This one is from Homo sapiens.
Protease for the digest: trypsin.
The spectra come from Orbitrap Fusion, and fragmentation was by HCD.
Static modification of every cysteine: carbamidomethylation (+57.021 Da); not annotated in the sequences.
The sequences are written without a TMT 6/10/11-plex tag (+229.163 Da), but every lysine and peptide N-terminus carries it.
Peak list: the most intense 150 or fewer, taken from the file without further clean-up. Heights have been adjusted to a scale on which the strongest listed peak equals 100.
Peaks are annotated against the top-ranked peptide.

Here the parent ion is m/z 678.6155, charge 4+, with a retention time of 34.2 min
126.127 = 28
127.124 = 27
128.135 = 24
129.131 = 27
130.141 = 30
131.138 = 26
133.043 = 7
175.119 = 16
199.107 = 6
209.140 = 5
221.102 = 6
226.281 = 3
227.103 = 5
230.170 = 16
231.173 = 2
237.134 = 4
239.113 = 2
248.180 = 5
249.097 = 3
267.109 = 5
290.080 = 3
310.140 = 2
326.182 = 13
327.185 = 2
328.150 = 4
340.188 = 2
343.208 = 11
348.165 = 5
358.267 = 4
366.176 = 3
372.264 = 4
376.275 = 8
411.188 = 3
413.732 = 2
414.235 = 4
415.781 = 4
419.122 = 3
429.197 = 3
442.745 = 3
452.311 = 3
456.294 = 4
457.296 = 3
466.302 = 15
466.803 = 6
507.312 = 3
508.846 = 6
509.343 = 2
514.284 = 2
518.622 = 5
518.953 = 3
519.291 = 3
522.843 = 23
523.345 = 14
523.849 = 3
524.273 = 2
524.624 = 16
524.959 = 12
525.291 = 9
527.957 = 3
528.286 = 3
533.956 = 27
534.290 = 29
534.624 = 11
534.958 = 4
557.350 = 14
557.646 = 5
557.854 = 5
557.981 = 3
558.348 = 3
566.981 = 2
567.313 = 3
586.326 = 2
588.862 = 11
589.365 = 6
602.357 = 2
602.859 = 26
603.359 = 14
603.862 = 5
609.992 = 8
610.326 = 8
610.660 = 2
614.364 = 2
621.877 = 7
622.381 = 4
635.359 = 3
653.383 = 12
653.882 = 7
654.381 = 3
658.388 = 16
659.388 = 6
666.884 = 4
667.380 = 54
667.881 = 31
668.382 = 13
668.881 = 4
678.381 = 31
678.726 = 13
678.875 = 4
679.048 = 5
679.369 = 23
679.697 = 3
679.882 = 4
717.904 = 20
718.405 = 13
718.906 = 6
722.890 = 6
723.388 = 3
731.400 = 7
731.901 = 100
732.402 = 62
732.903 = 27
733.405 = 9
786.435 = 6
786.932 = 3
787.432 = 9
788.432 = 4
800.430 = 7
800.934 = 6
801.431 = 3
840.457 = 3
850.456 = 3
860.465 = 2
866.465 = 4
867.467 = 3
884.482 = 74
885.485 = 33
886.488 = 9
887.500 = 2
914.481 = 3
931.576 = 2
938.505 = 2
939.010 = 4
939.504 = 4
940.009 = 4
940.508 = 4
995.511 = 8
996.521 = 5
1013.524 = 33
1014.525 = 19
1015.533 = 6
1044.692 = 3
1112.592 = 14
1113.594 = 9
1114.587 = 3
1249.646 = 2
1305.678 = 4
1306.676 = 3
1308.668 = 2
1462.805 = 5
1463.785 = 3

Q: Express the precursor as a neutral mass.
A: 2710.433 Da, calculated as (m/z − 1.00728) × 4.

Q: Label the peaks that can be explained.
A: 126.127 = reporter, 127.124 = reporter, 128.135 = reporter, 129.131 = reporter, 130.141 = reporter, 131.138 = reporter, 133.043 = immonium C(cam), 175.119 = y_1, 199.107 = internal EP-CO, 209.140 = internal HV-CO, 227.103 = internal EP, 230.170 = tag ion, 231.173 = tag ion isotope, 237.134 = internal HV, 239.113 = internal EH-CO, 249.097 = internal EH-H2O, 267.109 = internal EH, 290.080 = internal CE, 310.140 = internal PET-H2O, 326.182 = y_3-NH3, 327.185 = y_3-NH3 isotope, 328.150 = internal PET, 343.208 = y_3, 348.165 = internal EHV-H2O, 366.176 = internal EHV, 372.264 = b_3++, 415.781 = b_4++, 419.122 = internal CEE, 429.197 = internal PETT, 442.745 = y_8++, 456.294 = y_4, 466.302 = b_5++, 466.803 = b_5++ isotope, 522.843 = b_6++, 523.345 = b_6++ isotope, 523.849 = b_6++ 2nd isotope, 533.956 = b_10+++, 534.290 = b_10+++ isotope, 534.624 = b_10+++ 2nd isotope, 534.958 = b_10+++ 3rd isotope, 566.981 = b_11+++, 567.313 = b_11+++ isotope, 602.859 = b_7++, 603.359 = b_7++ isotope, 603.862 = b_7++ 2nd isotope, 609.992 = b_12+++, 610.326 = b_12+++ isotope, 610.660 = b_12+++ 2nd isotope, 658.388 = y_6, 659.388 = y_6 isotope, 667.380 = b_8++, 667.881 = b_8++ isotope, 668.382 = b_8++ 2nd isotope, 668.881 = b_8++ 3rd isotope, 722.890 = b_9-H2O++, 723.388 = b_9-H2O++ isotope, 731.901 = b_9++, 732.402 = b_9++ isotope, 732.903 = b_9++ 2nd isotope, 733.405 = b_9++ 3rd isotope, 787.432 = y_7, 788.432 = y_7 isotope, 800.430 = b_10++, 800.934 = b_10++ isotope, 801.431 = b_10++ 2nd isotope, 866.465 = y_8-H2O, 867.467 = y_8-H2O isotope, 884.482 = y_8, 885.485 = y_8 isotope, 886.488 = y_8 2nd isotope, 914.481 = b_12++, 995.511 = y_9-H2O, 996.521 = y_9-H2O isotope, 1013.524 = y_9, 1014.525 = y_9 isotope, 1015.533 = y_9 2nd isotope, 1112.592 = y_10, 1113.594 = y_10 isotope, 1249.646 = y_11, 1462.805 = b_9

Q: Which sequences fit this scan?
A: KGVSTLCEEHVEPETTLPAR
Estimated confidence: 99%

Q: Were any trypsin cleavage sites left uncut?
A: Yes: after K1 (1 in all).

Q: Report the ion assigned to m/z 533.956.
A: The ion b_10+++ gives the peak at m/z 533.956; it corresponds to the first 10 residues (KGVSTLCEEH), charge 3+.

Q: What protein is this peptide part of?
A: Lysine-rich nucleolar protein 1 (KNOP1, Q1ED39), residues 72 to 91.